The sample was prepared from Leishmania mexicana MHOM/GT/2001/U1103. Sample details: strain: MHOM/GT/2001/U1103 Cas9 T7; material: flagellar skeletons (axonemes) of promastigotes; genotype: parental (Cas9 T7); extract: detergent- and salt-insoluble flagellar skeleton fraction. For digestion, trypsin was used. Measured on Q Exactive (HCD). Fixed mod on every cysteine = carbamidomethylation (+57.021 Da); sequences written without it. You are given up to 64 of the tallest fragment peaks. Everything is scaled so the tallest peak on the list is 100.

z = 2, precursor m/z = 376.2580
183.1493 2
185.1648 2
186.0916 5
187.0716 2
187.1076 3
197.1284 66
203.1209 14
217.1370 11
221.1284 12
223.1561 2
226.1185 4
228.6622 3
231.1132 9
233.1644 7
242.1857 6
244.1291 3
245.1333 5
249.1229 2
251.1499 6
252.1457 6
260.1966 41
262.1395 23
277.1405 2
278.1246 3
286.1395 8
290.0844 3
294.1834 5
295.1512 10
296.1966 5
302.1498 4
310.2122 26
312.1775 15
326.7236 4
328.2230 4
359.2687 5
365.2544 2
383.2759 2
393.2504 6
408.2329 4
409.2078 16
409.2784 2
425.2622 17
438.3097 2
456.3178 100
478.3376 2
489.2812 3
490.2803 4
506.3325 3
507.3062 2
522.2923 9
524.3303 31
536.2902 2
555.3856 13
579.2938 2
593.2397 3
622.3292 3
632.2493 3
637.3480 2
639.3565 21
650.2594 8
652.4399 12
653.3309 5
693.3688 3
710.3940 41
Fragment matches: b2+ (197.1284); y4++ (228.6622); y2-H2O+ (242.1857); y2+ (260.1966); int(PVP) (294.1834); b3+ (296.1966); int(PVL) (310.2122); y6++ (326.7236); y3+ (359.2687); a4+ (365.2544); b4+ (393.2504); int(VPVL) (409.2784); y4-H2O+ (438.3097); y4+ (456.3178); int(PVPVL) (506.3325); y5+ (555.3856); y6+ (652.4399)
Call: VPVPVLK (confident, 99%)
PTMs: none; Chemical formula: C37H66N8O8; Calculated mass: 750.5004 Da; Error: +1.4 ppm; Matched intensity: 46%; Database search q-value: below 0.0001; Species: Leishmania mexicana; Precursor neutral mass: 750.501 Da; Residues whose order the peaks leave open: L6-K7
Likely co-fragmented peptide: FTAVADVLHR/3 at m/z 376.88, with b2+ (249.1229); y2+ (312.1775); y3+ (425.2622); y4+ (524.3303); y5+ (639.3565); y6+ (710.3940)